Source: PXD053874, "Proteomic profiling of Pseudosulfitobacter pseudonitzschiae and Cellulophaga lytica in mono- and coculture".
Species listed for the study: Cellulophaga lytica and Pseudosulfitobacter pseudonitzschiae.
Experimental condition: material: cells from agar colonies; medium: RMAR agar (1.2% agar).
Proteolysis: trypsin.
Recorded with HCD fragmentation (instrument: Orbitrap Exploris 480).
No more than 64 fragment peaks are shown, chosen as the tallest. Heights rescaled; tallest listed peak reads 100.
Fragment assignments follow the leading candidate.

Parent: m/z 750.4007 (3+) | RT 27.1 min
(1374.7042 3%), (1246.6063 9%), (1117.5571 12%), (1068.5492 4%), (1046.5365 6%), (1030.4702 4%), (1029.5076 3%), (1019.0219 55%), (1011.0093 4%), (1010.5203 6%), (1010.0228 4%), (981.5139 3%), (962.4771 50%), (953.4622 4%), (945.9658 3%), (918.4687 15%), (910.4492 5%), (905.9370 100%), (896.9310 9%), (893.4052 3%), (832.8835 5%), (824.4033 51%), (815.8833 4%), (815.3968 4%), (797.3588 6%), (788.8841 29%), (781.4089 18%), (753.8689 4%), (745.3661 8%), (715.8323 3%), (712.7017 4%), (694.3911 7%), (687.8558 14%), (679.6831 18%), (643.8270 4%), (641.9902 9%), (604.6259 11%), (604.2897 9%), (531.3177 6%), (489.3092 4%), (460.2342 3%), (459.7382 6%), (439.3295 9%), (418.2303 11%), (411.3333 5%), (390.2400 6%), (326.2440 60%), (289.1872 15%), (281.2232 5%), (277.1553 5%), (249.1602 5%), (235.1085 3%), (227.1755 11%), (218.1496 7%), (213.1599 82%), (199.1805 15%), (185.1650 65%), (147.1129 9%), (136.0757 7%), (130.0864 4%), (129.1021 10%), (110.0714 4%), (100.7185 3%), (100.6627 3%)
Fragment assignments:
147.1129,y1 +K
218.1496,y2 +A
289.1872,y3 +A
418.2303,y4 +E
531.3177,y5 +I
781.4089,y7 +SY
918.4687,y8 +H
459.7382,y8++
1046.5365,y9 +Q
1117.5571,y10 +A
1246.6063,y11 +E
1374.7042,y12 +K
687.8558,y12++
745.3661,y13++ +D
788.8841,y14++ +S
824.4033,y15++ +A
905.9370,y16++ +Y
962.4771,y17++ +L
641.9902,y17+++
1019.0219,y18++ +L
679.6831,y18+++
1068.5492,y19++ +V
712.7017,y19+++
213.1599,b2 +LV
326.2440,b3 +L
439.3295,b4 +L
129.1021,y1-H2O
130.0864,y1-NH3
1029.5076,y9-NH3
815.3968,y15-H2O++
815.8833,y15-NH3++
896.9310,y16-H2O++
1010.0228,y18-H2O++
185.1650,a2
411.3333,a4
199.1805,LL-CO internal
227.1755,LL internal
235.1085,YA internal
249.1602,LY-CO internal
277.1553,LY internal
390.2400,LLY internal
489.3092,VLLY internal
110.0714,imm H
136.0757,imm Y
1010.5203,y18-H2O++ isotope
Interpretation: LVLLYASDKEAQHSYIEAAK
Certainty: 0.99
Modifications: none
Chemical formula: C102H161N25O32
Mass error: +2.8 ppm
Matched intensity: 90%
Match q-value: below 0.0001
Source protein: Chaperone protein HtpG (Celly_0492, F0R9Z8)
Location: 432-451
Protein's organism: Cellulophaga lytica
Residues whose order the peaks leave open: S14-Y15